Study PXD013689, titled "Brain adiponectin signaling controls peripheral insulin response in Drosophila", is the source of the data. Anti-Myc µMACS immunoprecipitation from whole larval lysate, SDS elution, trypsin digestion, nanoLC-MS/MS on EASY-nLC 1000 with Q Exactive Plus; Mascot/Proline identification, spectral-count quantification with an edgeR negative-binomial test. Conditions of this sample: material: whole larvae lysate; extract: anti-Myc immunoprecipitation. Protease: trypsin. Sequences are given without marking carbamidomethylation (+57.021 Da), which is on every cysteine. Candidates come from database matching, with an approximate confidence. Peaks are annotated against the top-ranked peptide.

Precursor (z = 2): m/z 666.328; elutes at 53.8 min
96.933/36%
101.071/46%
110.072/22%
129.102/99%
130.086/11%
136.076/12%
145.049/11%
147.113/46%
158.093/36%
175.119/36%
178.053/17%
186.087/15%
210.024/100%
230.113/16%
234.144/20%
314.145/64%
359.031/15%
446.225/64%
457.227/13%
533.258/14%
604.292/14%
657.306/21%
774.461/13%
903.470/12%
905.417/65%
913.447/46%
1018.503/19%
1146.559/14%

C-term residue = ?
K, that is, lysine.

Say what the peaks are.
imm Q (101.071), y1-H2O (129.102), y1-NH3 (130.086), y1 (147.113), a2 (158.093), b2 (186.087), y2 (234.144), b3 (314.145), y4 (446.225), y5 (533.258), y6 (604.292), y9 (905.417), y10 (1018.503), y11 (1146.559)

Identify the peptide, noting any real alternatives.
NAQLSDVASPN[Deamidated]SK
P(correct): 0.98

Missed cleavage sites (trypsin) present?
There are none.

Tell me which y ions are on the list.
y1, y2, y4, y5, y6, y9, y10 and y11.

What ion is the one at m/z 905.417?
The ion observed at m/z 905.417 is y9. It represents the last 9 residues (SDVASPNSK), charge 1+.

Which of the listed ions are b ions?
b2 and b3.